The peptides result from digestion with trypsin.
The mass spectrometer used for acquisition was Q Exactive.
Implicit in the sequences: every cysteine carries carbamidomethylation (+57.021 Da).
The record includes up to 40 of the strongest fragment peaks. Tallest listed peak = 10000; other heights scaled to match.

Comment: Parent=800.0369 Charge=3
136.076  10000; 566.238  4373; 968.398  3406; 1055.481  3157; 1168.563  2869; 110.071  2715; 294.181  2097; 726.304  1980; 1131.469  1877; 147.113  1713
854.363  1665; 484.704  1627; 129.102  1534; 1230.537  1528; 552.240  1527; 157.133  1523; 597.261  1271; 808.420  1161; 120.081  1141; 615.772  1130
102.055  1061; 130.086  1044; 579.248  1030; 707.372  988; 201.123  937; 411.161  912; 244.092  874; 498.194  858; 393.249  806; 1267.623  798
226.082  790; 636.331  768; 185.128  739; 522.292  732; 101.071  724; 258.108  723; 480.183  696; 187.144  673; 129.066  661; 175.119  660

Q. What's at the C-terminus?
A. K, lysine.

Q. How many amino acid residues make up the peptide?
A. Residue count: 21.

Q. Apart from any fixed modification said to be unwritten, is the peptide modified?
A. Yes, deamidation on N1.

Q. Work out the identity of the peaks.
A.
y1	147.113
y2	294.181
y3	393.249
y4	522.292
y5	636.331
y6	707.372
y7	808.420
y9	1055.481
y10	1168.563
y11	1267.623
b4	411.161
b5	498.194
b6	597.261
b7	726.304
b8	854.363
b9	968.398
b9 2+	484.704
b10	1131.469
b10 2+	566.238
b11	1230.537
b11 2+	615.772
y1-H2O	129.102
y1-NH3	130.086
b5-H2O	480.183
b6-H2O	579.248
LS internal	201.123
NE-H2O internal	226.082
NE internal	244.092
EQ internal	258.108
immonium Q	101.071
immonium E	102.055
immonium H	110.071
immonium F	120.081
immonium Y	136.076

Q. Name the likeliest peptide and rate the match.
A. N(+0.98)GTHSVEQNYVLSCTANEVFK
Confidence: fairly high

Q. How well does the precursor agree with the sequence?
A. Expected m/z 800.0375; deviation -0.8 ppm.

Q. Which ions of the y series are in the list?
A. y1, y2, y3, y4, y5, y6, y7, y9, y10 and y11.

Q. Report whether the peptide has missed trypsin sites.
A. Missed sites: 0.